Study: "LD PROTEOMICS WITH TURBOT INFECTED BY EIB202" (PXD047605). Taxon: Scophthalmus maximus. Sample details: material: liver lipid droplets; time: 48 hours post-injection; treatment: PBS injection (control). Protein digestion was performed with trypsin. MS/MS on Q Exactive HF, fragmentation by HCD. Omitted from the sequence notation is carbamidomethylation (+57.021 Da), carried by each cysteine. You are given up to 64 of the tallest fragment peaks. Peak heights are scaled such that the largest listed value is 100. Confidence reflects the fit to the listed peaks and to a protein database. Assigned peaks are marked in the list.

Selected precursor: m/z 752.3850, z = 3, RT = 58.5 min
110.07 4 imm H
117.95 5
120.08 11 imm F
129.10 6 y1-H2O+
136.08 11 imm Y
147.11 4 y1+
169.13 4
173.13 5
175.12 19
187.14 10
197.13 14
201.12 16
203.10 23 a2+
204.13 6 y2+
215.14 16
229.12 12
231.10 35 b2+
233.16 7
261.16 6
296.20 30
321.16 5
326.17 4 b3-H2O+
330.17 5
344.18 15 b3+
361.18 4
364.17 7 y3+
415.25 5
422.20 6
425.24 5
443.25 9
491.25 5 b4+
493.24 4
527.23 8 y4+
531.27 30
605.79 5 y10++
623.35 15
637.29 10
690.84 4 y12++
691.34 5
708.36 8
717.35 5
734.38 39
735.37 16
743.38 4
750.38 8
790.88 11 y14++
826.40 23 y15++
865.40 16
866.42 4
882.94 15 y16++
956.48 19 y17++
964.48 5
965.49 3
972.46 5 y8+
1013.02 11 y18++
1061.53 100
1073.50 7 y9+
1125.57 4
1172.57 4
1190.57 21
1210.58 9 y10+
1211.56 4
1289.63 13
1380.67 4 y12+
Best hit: TELFIAAEGIHTGQFIYCGK
Assignment confidence: strong, 90%
Modifications: only the fixed ones
Elemental formula: C103H155N25O30S
Intensity explained: 34%
Cleavages seen: 13 of 19
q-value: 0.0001
Neutral mass: 2254.133 Da
Stretches of unproven order: T1-E2, A7-E8, G9-I10, G13-I16